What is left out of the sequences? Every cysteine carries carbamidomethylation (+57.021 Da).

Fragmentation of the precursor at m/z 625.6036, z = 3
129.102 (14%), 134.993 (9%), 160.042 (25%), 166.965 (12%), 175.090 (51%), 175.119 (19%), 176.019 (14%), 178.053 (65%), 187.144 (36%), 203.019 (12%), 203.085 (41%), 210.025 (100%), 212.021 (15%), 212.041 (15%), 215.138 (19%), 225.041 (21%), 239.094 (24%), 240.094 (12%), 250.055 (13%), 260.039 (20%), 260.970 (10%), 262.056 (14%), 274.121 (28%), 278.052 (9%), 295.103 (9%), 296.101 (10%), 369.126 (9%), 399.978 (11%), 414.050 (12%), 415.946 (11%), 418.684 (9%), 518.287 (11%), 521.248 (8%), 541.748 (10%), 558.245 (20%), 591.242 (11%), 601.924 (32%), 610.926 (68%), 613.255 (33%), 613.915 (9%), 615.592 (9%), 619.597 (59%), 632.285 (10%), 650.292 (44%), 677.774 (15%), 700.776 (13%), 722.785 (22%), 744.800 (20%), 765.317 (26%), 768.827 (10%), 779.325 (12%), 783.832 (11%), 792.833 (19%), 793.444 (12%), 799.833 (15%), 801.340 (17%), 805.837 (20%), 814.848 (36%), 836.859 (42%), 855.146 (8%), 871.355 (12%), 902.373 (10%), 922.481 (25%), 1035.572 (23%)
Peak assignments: 175.119 -> y1, 521.248 -> y4, 650.292 -> y5, 765.317 -> y6, 744.800 -> y13 2+, 801.340 -> y14 2+, 836.859 -> y15 2+, 558.245 -> y15 3+, 902.373 -> y16 2+, 601.924 -> y16 3+, 203.085 -> b2, 274.121 -> b3, 632.285 -> y5-H2O, 792.833 -> y14-NH3 2+, 175.090 -> a2, 619.597 -> precursor-H2O 3+
Candidate: AMALGPSLTTEDEMQSR plus a calcium ion in place of two protons (+37.947 Da), site not determined [90%]

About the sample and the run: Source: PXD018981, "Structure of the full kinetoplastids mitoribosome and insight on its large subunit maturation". Species in the dataset: Leishmania tarentolae and Trypanosoma cruzi cruzi. Proteins were digested with trypsin. Data were collected on Q Exactive.